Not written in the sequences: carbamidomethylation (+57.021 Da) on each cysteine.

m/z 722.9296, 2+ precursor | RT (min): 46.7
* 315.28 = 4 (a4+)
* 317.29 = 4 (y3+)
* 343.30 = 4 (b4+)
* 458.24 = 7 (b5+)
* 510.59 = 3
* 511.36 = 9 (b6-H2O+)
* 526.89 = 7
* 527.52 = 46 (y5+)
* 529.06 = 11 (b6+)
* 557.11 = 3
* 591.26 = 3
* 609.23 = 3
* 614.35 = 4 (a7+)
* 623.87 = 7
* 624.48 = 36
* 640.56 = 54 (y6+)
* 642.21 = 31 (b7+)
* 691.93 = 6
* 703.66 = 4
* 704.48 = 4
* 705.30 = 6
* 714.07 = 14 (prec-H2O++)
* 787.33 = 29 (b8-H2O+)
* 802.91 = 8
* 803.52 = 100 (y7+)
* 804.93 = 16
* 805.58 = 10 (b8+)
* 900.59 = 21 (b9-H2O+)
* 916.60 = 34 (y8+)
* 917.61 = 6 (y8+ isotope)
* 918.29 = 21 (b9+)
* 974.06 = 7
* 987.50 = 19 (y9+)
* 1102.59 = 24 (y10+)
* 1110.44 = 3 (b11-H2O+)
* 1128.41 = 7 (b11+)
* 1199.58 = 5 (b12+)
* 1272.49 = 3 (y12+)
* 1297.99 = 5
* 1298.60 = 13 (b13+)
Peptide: ATGLDALYLPIAVK
Estimated confidence: high, 99%
Modifications: none
Formula: C68H113N15O19
Calculated monoisotopic mass: 1443.8337 Da
Precursor error: +7.6 ppm
Intensity explained: 80%
From protein: Shikimate dehydrogenase (NADP(+)) (aroE, A0A5D0WNW4)
Protein positions: 32-45
Species: Acetobacterium wieringae
Neutral mass: 1443.845 Da
Order not fixed by the main ion series: A1-T2, G3-L4, P10-I11

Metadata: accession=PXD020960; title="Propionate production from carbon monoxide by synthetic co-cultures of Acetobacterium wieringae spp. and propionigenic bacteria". The study covers Acetobacterium wieringae and Anaerotignum neopropionicum DSM 3847. Sample details: strain: Acetobacterium wieringae strain JM + Anaerotignum neopropionicum DSM 3847; material: cell pellet; treatment: carbon monoxide with 20 mM acetate; medium: basal medium with 1 mM formate, 0.1 g/L yeast extract, 20 mM acetate, CO/N2/CO2 (50:30:20) headspace; time: day 15; extract: SDS lysate, in-gel trypsin digest; fraction: gel slice 3. Enzyme: trypsin. Which instrument and fragmentation? LTQ Orbitrap and CID. Low-resolution MS/MS; allow 0.5 m/z on fragment masses.